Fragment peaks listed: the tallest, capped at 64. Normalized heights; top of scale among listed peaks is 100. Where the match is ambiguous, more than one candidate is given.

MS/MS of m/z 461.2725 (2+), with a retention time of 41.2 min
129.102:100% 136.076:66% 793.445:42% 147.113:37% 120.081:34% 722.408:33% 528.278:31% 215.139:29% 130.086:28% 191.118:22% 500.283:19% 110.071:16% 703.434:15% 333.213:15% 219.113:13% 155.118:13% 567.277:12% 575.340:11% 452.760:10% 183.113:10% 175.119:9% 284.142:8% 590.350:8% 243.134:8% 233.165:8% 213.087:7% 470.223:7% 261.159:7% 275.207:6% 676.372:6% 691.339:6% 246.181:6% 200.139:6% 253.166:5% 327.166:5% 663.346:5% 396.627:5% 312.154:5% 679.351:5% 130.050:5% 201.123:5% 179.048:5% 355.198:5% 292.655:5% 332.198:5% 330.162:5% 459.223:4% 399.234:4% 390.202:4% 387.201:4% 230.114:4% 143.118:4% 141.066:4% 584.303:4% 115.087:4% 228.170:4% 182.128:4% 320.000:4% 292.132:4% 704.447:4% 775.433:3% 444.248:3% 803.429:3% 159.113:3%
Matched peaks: 129.102 is y1-H2O; 793.445 is y7; 147.113 is y1; 120.081 is immonium F; 722.408 is y6; 130.086 is y1-NH3; 333.213 is y3; 575.340 is y5; 452.760 is precursor-NH3^2; 183.113 is b2-NH3; 676.372 is b6; 246.181 is y2; 200.139 is b2; 332.198 is AFL internal; 390.202 is FLE internal; 228.170 is y2-H2O; 182.128 is b2-H2O; 775.433 is b7; 444.248 is y4-H2O
Peptide call: KAFLESVK - 99%
PTMs: none
Mass error: -2.9 ppm
Explained intensity: 46%
Bond coverage: 6 of 7
Protein: Peripherin-2 (PRPH2, P17810)
Species: Bos taurus
Termini: one end was not made by the enzyme
Order not shown by the fragments: L4-E5

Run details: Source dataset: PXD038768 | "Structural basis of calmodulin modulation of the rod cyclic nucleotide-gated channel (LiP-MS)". Sample from Bos taurus. Rod outer segments in LiP buffer, calmodulin titration, 5 min proteinase K or water, boiled, deoxycholate, TCEP/iodoacetamide, trypsin/Lys-C, C18 cleanup; Easy-nLC 1200 C18 120 min gradient, Orbitrap Exploris 480, 41-window DIA; pooled DDA for library. The sample: material: rod outer segment membranes. Proteins were digested with trypsin. The spectra come from Orbitrap Exploris 480, and fragmentation was by HCD.